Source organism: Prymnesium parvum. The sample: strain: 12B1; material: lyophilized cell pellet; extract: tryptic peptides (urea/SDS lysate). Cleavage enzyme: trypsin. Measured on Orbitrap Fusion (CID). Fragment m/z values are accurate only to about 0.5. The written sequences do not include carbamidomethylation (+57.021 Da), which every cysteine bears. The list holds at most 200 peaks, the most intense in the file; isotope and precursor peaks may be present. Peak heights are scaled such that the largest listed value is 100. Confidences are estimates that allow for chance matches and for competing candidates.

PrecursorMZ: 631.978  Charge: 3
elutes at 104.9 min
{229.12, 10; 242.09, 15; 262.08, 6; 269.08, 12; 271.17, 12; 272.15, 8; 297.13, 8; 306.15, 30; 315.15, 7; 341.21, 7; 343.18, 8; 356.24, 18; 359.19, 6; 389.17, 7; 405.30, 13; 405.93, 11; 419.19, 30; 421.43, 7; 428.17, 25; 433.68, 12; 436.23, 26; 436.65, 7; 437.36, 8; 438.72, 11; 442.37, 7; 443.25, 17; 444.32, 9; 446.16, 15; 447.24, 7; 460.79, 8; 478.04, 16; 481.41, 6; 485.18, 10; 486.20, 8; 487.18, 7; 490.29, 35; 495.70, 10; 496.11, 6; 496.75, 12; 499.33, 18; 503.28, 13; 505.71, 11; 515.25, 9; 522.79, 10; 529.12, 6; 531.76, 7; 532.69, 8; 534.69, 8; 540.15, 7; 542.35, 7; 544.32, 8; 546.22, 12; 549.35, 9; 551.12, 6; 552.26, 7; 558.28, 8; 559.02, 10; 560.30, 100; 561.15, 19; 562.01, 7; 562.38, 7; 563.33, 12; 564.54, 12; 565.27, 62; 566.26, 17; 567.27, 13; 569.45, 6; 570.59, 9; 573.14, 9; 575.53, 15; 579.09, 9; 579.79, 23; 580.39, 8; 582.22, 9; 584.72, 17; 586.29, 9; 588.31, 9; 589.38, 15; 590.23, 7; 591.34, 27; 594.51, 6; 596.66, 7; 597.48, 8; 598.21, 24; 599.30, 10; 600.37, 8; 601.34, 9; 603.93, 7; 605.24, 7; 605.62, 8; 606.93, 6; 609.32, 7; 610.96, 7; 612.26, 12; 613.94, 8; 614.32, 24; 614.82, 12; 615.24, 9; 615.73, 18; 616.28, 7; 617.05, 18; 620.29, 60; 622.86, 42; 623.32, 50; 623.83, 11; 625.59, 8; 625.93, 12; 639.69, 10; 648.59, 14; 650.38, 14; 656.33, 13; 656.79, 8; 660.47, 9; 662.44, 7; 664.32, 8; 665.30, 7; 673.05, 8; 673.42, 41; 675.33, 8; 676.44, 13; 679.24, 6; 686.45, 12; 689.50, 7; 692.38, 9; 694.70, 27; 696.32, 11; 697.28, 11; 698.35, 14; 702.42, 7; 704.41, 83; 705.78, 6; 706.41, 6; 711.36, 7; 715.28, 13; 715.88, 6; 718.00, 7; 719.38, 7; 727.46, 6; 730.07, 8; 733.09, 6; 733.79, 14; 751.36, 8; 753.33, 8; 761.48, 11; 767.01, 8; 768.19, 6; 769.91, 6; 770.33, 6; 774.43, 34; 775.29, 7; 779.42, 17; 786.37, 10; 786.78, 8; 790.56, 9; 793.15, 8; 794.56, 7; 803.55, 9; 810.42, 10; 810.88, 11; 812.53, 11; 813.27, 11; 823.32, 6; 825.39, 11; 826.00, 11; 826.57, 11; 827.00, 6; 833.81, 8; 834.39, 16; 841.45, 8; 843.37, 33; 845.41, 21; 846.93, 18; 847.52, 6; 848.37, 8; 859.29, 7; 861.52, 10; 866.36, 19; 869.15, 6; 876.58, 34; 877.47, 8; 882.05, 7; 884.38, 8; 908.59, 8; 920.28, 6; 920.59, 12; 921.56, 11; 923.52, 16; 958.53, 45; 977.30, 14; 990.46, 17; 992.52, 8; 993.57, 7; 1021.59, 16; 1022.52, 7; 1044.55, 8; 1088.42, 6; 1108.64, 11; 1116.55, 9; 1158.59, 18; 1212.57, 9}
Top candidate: AATALAVQSASGDSVEFNR
Confidence: 99%
Calculated monoisotopic mass: 1892.9228 Da; Intensity explained: 15%; Bonds covered: 13 of 18
Explained peaks: 436.23 [y3]; 565.27 [y4]; 664.32 [y5]; 751.36 [y6]; 866.36 [y7]; 584.72 [y11²⁺]; 733.79 [y14²⁺]; 790.56 [y15²⁺]; 826.00 [y16²⁺]; 876.58 [y17²⁺]; 315.15 [b4]; 428.17 [b5]; 499.33 [b6]; 884.38 [b10]; 615.73 [b14²⁺]; 803.55 [b17²⁺]; 271.17 [y2-H2O]; 419.19 [y3-NH3]; 848.37 [y7-H2O]; 297.13 [b4-H2O]; 505.71 [y9²⁺ or b12-H2O²⁺]; 698.35 [y13²⁺ or a8]; 566.26 [y4 13C]